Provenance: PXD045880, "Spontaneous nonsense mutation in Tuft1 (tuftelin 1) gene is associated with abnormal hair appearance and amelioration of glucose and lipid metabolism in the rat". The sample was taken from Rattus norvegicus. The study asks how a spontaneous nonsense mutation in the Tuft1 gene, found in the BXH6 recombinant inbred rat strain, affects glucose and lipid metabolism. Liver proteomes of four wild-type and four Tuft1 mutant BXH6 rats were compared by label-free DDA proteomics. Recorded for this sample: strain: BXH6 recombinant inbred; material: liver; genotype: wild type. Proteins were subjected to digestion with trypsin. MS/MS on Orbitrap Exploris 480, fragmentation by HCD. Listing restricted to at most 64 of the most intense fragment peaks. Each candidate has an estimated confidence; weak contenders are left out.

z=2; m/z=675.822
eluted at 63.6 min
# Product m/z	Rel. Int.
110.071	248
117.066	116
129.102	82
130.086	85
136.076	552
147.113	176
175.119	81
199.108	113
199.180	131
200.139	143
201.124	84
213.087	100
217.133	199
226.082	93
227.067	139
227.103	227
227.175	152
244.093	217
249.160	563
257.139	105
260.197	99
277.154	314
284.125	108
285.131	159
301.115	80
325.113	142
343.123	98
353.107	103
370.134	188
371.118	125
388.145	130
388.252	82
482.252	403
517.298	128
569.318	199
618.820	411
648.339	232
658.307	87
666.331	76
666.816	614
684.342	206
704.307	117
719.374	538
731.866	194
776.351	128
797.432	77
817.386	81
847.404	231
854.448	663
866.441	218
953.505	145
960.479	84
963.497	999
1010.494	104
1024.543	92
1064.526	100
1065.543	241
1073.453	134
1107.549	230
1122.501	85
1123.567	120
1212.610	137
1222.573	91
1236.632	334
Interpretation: QDGSPFAMEQIK
Match probability: 99%
Competing matches: none close
Modifications: none
Calculated monoisotopic mass: 1349.6286 Da
Cleavages seen: 11 of 11
Organism: Rattus norvegicus
Measured neutral mass: 1349.629 Da
Order taken from the database: none
Fragment ions: y1-18 = 129.102, y1-17 = 130.086, y1 = 147.113, b2-18 = 226.082, b2-17 = 227.067, b2 = 244.093, y2 = 260.197, b3 = 301.115, b4-18 = 370.134, b4-17 = 371.118, b4 = 388.145, y3 = 388.252, y8^2+ = 482.252, y4 = 517.298, y5 = 648.339, precursor-18^2+ = 666.816, int. PFAMEQ = 704.307, y6 = 719.374, y7 = 866.441, y8 = 963.497, y10 = 1107.549, y11 = 1222.573